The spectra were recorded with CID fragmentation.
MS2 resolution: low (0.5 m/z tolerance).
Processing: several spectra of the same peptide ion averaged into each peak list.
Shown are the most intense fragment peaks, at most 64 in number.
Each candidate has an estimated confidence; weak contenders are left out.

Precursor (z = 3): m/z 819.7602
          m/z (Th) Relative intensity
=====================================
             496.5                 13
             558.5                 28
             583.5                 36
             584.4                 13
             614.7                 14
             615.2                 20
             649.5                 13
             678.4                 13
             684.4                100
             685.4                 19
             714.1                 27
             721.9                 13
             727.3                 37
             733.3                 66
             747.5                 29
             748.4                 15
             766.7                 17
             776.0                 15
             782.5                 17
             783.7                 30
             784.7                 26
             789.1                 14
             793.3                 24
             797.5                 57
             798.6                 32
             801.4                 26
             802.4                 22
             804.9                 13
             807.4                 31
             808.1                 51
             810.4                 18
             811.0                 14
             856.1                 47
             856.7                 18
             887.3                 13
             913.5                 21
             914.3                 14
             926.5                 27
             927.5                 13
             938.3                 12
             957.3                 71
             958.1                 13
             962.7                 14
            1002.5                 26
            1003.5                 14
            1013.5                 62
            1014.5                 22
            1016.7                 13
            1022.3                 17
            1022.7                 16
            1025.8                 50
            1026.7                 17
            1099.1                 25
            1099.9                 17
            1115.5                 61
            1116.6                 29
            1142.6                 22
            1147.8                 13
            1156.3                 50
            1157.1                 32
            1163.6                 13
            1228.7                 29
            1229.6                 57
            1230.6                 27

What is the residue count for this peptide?
Residue count: 22.

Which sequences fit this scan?
LFFHSDPSALLSESEITSVIHK
Confidence in the match: almost certain

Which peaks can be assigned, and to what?
* 558.5 = b10²⁺
* 583.5 = y5
* 584.4 = y5 13C
* 649.5 = b12-H2O²⁺
* 684.4 = y6
* 685.4 = y6 13C
* 733.3 = y20³⁺
* 766.7 = b14²⁺
* 797.5 = y7
* 798.6 = y7 13C
* 807.4 = y15²⁺
* 856.1 = y16²⁺
* 913.5 = y17²⁺ or b8-H2O
* 926.5 = y8
* 927.5 = y8 13C
* 938.3 = b17²⁺
* 957.3 = y18²⁺
* 1002.5 = b9
* 1003.5 = b9 13C
* 1013.5 = y9
* 1014.5 = y9 13C
* 1025.8 = y19²⁺
* 1099.1 = y20²⁺
* 1115.5 = b10
* 1116.6 = b10 13C
* 1142.6 = y10
* 1156.3 = b21²⁺
* 1228.7 = b11
* 1229.6 = y11
* 1230.6 = y11 13C

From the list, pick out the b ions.
b9, b10, b11, b14, b17 and b21.

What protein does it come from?
Putative glutamate--cysteine ligase regulatory subunit (SPCC737.06c, O94246), residues 226 to 247.

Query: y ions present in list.
y5, y6, y7, y8, y9, y10, y11, y15, y16, y18, y19 and y20.

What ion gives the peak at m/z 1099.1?
The identity of the m/z 1099.1 peak is y20²⁺: the last 20 residues (FHSDPSALLSESEITSVIHK), charge 2+.